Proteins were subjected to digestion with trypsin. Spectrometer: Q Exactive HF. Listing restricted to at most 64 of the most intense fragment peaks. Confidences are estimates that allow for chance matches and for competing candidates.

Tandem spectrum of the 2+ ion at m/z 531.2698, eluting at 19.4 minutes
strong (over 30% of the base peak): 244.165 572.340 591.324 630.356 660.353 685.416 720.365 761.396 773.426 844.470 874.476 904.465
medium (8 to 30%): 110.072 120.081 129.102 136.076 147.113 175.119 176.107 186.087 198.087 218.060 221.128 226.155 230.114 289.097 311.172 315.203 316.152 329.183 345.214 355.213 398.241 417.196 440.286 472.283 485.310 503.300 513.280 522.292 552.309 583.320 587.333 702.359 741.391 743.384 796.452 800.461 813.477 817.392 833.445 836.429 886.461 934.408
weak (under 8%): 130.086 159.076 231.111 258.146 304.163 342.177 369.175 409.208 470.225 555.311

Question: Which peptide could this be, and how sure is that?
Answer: GC(+57.02)ALSDLTPK 0.99

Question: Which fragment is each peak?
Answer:
- y1-H2O, 129.102
- y1-NH3, 130.086
- y1, 147.113
- b2, 218.060
- y2-H2O, 226.155
- y2, 244.165
- b3, 289.097
- LSD internal, 316.152
- y3, 345.214
- SDLT internal, 417.196
- y4-H2O, 440.286
- y5-H2O, 555.311
- y6, 660.353
- y8, 844.470

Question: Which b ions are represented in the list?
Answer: b2 and b3.